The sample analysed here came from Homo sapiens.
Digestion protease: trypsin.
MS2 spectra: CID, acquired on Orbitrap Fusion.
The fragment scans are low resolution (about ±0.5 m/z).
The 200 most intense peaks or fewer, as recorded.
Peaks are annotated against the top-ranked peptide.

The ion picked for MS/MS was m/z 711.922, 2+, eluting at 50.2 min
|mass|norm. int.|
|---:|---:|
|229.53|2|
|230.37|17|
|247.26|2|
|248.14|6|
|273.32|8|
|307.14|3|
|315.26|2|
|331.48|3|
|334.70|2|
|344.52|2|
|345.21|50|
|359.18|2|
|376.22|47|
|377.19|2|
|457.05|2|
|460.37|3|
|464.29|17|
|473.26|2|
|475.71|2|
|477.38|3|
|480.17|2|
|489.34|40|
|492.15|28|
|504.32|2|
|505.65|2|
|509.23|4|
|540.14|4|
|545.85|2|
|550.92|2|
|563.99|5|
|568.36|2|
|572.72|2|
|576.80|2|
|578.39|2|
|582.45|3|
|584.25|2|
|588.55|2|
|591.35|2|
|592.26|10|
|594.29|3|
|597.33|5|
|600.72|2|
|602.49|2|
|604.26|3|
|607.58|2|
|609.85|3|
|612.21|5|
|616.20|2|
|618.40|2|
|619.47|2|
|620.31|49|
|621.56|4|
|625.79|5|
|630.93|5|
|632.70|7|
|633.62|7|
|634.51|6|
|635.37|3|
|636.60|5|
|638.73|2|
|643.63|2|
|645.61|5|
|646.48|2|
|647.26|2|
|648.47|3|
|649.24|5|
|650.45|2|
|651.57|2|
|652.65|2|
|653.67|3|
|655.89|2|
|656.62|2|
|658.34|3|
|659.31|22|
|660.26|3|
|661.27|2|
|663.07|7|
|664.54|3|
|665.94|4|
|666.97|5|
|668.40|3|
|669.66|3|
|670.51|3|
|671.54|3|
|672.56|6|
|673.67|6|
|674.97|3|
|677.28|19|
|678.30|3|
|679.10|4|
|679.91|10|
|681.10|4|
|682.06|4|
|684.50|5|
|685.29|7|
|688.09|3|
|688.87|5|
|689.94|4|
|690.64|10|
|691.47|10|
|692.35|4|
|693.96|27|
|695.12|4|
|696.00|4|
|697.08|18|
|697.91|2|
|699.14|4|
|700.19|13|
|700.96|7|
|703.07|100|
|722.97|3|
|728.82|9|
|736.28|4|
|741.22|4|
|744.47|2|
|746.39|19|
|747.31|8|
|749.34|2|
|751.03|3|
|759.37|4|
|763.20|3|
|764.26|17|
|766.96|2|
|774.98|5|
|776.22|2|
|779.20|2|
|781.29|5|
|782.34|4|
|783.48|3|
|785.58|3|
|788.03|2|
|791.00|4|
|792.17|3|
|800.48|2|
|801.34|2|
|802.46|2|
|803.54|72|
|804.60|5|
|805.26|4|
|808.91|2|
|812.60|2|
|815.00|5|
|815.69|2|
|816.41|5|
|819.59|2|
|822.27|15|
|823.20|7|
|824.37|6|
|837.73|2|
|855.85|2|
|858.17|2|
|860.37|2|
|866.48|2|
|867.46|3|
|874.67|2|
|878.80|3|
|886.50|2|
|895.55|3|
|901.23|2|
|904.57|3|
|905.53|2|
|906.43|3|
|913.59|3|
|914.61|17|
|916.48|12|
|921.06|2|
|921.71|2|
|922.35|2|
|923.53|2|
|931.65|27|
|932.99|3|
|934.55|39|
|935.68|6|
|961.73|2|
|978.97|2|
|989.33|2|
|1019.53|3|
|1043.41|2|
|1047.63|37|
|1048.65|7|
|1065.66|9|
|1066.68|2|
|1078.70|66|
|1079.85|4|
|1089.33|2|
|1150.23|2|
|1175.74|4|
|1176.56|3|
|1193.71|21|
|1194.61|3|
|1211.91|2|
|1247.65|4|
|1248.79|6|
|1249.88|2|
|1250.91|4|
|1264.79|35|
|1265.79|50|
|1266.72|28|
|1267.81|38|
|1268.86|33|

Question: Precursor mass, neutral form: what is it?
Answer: 1421.829 Da, i.e. (m/z − 1.00728) × 2.

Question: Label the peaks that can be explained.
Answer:
b1 345.21
y1 376.22
y1 13C 377.19
a2 464.29
y2 489.34
b2 492.15
a3 592.26
b3 620.31
y3 or b4-H2O 659.31
b4 677.28
b4 13C 678.30
p-H2O^2 703.07
y4 or b5-H2O 746.39
b5 764.26
y5 803.54
y5 13C 804.60
y6-NH3 914.61
b6-H2O 916.48
y6 931.65
b6 934.55
b6 13C 935.68
b7 1047.63
b7 13C 1048.65
y7 1078.70
y7 13C 1079.85

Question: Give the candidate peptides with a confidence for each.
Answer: [+229.1629]-DFQGSK[+42.0106]LK[+229.1629] 99%

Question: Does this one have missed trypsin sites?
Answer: No missed sites.

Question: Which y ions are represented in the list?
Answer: y1, y2, y5, y6 and y7.

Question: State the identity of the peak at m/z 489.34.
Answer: Peak m/z 489.34 -> y2: the last 2 residues (LK), charge 1+.